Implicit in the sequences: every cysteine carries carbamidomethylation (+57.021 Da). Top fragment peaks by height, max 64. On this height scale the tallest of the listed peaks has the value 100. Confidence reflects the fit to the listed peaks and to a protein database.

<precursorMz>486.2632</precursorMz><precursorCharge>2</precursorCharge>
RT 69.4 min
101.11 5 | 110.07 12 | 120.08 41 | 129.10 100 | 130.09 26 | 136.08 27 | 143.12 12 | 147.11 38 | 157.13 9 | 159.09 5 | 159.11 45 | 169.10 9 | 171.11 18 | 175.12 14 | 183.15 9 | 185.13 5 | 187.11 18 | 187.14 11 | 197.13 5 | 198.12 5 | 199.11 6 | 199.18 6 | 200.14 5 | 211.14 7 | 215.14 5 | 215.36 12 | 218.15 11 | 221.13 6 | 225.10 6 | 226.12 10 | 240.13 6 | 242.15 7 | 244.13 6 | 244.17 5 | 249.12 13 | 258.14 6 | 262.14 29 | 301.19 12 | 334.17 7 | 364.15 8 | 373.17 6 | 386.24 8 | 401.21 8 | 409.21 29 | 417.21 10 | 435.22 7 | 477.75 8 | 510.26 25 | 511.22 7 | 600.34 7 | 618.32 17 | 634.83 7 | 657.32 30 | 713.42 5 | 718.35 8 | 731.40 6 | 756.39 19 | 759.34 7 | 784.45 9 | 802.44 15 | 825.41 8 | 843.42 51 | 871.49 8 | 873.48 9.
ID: KSVFTFDK [99%]
Modified residues: none
Chemical formula: C46H70N10O13
Calculated mass: 970.5124 Da
Bond coverage: 7 of 7
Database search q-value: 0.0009
Fragment annotation: 129.10: y1-H2O | 843.42: y7 | 120.08: imm(F) | 147.11: y1 | 657.32: y5 | 409.21: y3 | 262.14: y2 | 130.09: y1-NH3 | 510.26: y4 | 756.39: y6 | 825.41: b7 | 364.15: internal TFD | 477.75: p-NH3++ | 435.22: internal SVFT | 334.17: internal SVF | 511.22: internal FTFD | 199.11: b2-NH3 | 244.13: y2-H2O | 198.12: b2-H2O | 101.11: a1

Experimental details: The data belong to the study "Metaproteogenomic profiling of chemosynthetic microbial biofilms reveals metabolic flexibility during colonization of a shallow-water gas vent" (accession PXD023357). Recorded for this sample: organism: microbial mat metagenome (Epsilon- and Gammaproteobacteria); material: filamentous microbial biofilm; setting: shallow-water marine gas vent, about 3 m depth; extract: total protein, Laemmli buffer and urea, in-gel trypsin digest; method: label-free nanoLC-MS/MS, C18, Q Exactive HF, data-dependent acquisition. Digestion of the proteins employed trypsin.